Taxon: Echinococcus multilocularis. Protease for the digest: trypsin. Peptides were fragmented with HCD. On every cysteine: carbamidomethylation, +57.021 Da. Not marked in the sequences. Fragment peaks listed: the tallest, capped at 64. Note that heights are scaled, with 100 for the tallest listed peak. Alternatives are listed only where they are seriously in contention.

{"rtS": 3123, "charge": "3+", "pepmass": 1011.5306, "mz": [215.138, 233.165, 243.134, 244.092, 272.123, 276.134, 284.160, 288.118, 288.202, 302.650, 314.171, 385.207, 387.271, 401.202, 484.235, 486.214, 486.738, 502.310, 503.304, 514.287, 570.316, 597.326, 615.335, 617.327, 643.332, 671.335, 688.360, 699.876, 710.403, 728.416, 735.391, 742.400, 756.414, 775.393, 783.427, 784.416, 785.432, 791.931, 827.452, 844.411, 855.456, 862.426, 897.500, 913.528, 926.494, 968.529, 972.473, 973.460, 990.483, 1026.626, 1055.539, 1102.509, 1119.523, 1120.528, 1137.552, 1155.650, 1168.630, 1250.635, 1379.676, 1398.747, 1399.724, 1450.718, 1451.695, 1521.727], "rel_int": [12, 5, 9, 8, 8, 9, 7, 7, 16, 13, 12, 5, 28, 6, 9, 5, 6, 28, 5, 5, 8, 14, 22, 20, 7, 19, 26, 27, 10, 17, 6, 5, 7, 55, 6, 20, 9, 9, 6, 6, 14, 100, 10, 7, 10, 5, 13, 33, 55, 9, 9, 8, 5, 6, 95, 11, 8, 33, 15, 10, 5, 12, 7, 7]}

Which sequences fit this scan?
LTSAELLGKLEQDLAAELFQSSADDVLR
Confidence: firm
Runners-up: none

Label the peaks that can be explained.
288.202 -> y2 | 387.271 -> y3 | 617.327 -> y5 | 688.360 -> y6 | 775.393 -> y7 | 862.426 -> y8 | 990.483 -> y9 | 1137.552 -> y10 | 1250.635 -> y11 | 1379.676 -> y12 | 1450.718 -> y13 | 215.138 -> b2 | 615.335 -> b6 | 728.416 -> b7 | 785.432 -> b8 | 913.528 -> b9 | 1026.626 -> b10 | 1155.650 -> b11 | 1398.747 -> b13 | 699.876 -> b13++ | 756.414 -> b14++ | 791.931 -> b15++ | 827.452 -> b16++ | 671.335 -> y6-NH3 | 844.411 -> y8-H2O | 972.473 -> y9-H2O | 973.460 -> y9-NH3 | 486.738 -> y9-H2O++ | 1120.528 -> y10-NH3 | 284.160 -> b3-H2O | 484.235 -> b5-H2O | 597.326 -> b6-H2O | 710.403 -> b7-H2O | 783.427 -> b15-NH3++ | 243.134 -> int. EL | 244.092 -> int. QD | 272.123 -> int. AAE | 276.134 -> int. FQ | 288.118 -> int. SAE | 314.171 -> int. AEL | 385.207 -> int. LAAE | 401.202 -> int. SAEL